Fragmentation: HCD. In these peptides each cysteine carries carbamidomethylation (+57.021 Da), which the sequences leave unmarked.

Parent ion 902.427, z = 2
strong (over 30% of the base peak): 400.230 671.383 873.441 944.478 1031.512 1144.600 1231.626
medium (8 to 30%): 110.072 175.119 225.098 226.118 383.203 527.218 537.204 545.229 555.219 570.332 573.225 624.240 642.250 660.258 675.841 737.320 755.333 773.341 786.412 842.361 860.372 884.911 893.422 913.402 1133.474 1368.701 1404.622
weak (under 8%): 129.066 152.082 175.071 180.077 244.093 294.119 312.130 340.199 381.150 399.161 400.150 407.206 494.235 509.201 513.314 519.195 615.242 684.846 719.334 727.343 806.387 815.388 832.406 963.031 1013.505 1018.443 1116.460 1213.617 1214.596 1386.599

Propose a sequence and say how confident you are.
SSSSSHSLSASDTGLPQR 99%

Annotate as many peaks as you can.
ion	m/z
Imm-H	110.072
b2	175.071
y1	175.119
internal-SH	225.098
internal-PQ	226.118
b3-H2O	244.093
internal-SSH-H2O	294.119
internal-SSH	312.130
y3-NH3	383.203
internal-SSSH	399.161
y3	400.230
y4	513.314
a6	545.229
b6-H2O	555.219
y5	570.332
b6	573.225
b7-H2O	642.250
b7	660.258
y6	671.383
y13-H2O++	675.841
y13++	684.846
b8-H2O	755.333
b8	773.341
y7	786.412
y16-H2O++	806.387
y16++	815.388
b9-H2O	842.361
b9	860.372
y8	873.441
precursor-H2O++	893.422
b10-H2O	913.402
y9	944.478
y10-H2O	1013.505
b11	1018.443
y10	1031.512
b12	1133.474
y11	1144.600
y12-H2O	1213.617
y12-NH3	1214.596
y12	1231.626
b15	1404.622

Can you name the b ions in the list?
b2, b6, b7, b8, b9, b11, b12 and b15.

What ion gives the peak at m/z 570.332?
m/z 570.332 is labelled y5, which refers to the last 5 residues (GLPQR), charge 1+.

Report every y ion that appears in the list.
y1, y3, y4, y5, y6, y7, y8, y9, y10, y11, y12, y13 and y16.